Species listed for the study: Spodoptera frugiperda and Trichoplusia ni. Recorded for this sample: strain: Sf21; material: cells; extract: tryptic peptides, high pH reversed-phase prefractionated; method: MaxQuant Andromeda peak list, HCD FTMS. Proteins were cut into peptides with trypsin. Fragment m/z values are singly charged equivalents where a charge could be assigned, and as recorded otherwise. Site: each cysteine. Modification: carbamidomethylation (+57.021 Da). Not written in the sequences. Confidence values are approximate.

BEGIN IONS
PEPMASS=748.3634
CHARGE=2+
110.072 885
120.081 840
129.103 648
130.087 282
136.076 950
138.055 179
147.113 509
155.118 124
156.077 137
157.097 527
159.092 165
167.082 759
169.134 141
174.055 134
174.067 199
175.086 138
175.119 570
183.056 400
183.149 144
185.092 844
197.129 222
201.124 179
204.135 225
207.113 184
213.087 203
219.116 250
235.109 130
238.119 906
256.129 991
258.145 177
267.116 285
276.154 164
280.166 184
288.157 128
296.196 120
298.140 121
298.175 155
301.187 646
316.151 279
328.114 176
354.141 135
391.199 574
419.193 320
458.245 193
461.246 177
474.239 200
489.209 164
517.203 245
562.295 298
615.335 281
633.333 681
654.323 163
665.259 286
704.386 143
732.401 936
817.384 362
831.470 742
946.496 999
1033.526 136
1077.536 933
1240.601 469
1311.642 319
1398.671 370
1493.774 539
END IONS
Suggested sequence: PSAYMDVVATATNR [secure]
Monoisotopic mass: 1494.7137 Da; Precursor mass error: -1.0 ppm; Share of listed intensity explained: 54%; Backbone bonds with an ion: 11 of 13; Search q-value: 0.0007; Measured neutral mass: 1494.712 Da; Termini: one end was not made by the enzyme; Order not fixed by the main ion series: A11-N13
Interpreted peaks:
136.076	imm(Y)
157.097	a2
167.082	b2-H2O
175.119	y1
185.092	b2
207.113	int. AY-CO
235.109	int. AY
238.119	b3-H2O
256.129	b3
391.199	a4
419.193	b4
461.246	y4
562.295	y5
633.333	y6
665.259	b6
732.401	y7
831.470	y8
946.496	y9
1077.536	y10
1240.601	y11
1311.642	y12
1398.671	y13